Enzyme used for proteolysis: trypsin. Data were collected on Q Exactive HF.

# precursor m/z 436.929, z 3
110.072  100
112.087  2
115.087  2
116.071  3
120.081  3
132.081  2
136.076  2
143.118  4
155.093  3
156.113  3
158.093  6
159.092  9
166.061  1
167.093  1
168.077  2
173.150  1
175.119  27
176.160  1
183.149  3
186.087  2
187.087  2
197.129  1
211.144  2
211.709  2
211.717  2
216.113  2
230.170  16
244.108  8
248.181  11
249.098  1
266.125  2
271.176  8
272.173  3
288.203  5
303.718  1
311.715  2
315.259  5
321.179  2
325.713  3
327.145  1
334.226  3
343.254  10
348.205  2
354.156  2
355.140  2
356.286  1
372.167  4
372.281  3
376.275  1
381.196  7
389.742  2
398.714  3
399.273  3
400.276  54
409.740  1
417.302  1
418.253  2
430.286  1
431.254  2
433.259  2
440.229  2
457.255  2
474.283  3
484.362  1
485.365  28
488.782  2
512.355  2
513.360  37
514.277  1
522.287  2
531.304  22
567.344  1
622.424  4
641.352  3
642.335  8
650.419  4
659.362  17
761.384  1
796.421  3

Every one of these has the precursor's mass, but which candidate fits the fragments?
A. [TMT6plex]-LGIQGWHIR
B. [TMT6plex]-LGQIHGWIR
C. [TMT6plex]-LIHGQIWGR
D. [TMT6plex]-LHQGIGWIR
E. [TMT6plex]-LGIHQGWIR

Option E. Match counts for b and y ions: 7 for A, 8 for B, 7 for C, 7 for D and 14 for E.

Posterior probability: 99%
Peak assignments: y1 (175.119); y2 (288.203); y3 (474.283); y4 (531.304); y5 (659.362); y6 (796.421); y6^2 (398.714); b1 (343.254); b2 (400.276); b3 (513.360); b4 (650.419); b4^2 (325.713); b5^2 (389.742); b6^2 (418.253); y1-17 (158.093); y2-17 (271.176); y3-17 (457.255); y4-17 (514.277); y5-17 (642.335); b6-17^2 (409.740); a1 (315.259); a2 (372.281); a3 (485.365); a4 (622.424); p-17^3 (431.254); int(QG) (186.087); int(GW-28) (216.113); int(GW) (244.108); int(HQ) (266.125); int(QGW) (372.167); imm H (110.072); imm R-17 (112.087); imm W (159.092); whole tag (230.170)